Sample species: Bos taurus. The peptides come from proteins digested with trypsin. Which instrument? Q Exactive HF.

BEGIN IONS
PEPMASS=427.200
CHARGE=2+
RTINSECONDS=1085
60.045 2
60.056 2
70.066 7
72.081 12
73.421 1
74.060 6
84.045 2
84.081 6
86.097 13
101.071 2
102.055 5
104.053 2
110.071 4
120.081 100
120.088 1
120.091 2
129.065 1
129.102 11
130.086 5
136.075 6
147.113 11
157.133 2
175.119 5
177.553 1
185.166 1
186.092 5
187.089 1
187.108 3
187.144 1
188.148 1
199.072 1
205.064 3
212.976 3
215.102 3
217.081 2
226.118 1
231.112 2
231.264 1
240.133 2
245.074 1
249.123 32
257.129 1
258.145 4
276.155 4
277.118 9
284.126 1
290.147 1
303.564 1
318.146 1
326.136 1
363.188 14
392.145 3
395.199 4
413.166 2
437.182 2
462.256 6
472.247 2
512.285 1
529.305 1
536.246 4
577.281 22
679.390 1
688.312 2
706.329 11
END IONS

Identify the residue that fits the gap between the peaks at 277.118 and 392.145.
The step is 115.027; aspartate (D) has residue mass 115.027 and matches it.

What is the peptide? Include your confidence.
FEDVSEK
Reliability: high, 99%

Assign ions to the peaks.
60.045 = immonium S; 72.081 = immonium V; 84.045 = immonium E-18; 84.081 = immonium K-17; 102.055 = immonium E; 120.081 = immonium F; 129.102 = y1-18; 130.086 = y1-17; 147.113 = y1; 187.108 = internal VS; 199.072 = internal SE-18; 215.102 = internal DV; 217.081 = internal SE; 245.074 = internal ED; 249.123 = a2; 258.145 = y2-18; 276.155 = y2; 277.118 = b2; 363.188 = y3; 392.145 = b3; 462.256 = y4; 577.281 = y5; 688.312 = y6-18; 706.329 = y6

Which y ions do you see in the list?
y1, y2, y3, y4, y5 and y6.

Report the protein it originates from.
Glutathione synthetase (GSS, Q5EAC2), residues 239 to 245.

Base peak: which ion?
m/z 120.081 is identified as immonium F, representing the immonium ion of phenylalanine.